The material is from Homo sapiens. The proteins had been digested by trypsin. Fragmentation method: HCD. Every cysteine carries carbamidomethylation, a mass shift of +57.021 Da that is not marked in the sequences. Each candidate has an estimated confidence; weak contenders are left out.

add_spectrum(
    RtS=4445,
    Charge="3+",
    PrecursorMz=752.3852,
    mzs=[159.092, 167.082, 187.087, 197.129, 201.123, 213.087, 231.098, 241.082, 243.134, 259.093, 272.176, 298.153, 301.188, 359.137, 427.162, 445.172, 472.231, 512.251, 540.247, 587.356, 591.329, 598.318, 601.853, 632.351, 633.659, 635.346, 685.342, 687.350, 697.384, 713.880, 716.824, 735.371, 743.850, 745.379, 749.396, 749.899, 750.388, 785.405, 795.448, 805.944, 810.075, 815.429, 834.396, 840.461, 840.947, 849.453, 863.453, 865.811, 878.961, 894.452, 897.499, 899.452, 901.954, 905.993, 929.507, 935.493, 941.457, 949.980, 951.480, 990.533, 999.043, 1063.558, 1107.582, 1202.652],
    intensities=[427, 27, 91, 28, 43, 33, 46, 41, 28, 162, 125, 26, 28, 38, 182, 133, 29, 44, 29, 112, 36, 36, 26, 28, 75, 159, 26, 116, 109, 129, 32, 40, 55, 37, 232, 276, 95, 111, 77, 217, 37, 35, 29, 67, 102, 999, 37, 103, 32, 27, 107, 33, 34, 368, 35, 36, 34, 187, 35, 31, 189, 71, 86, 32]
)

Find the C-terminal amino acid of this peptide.
Lysine, written K.

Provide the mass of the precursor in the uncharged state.
Taking the proton mass 1.00728 off the m/z and then multiplying by 3 gives 2254.134 Da.

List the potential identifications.
EEWISLAYRPFLDASRSSK
Reliability: high

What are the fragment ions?
- 849.45: y15 2+
- 159.09: imm(W)
- 905.99: y16 2+
- 749.90: y13 2+ M+1
- 749.40: y13 2+
- 805.94: y14 2+
- 999.04: y17 2+
- 427.16: b3-H2O
- 259.09: b2
- 635.35: y6
- 445.17: b3
- 713.88: y12 2+
- 840.95: y15-NH3 2+
- 750.39: y7
- 1107.58: y10
- 1063.56: y18 2+
- 840.46: y15-H2O 2+
- 231.10: a2
- 201.12: internal IS
- 241.08: b2-H2O
- 863.45: y8
- 990.53: y17-NH3 2+
- 540.25: b4-H2O
- 632.35: y11 2+

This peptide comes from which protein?
Alpha-1,2-mannosyltransferase ALG9 (ALG9, Q9H6U8), residues 556 to 574.

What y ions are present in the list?
y6, y7, y8, y10, y11, y12, y13, y14, y15, y16, y17 and y18.

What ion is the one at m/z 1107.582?
That's y10 at m/z 1107.582, in other words the last 10 residues (PFLDASRSSK), charge 1+.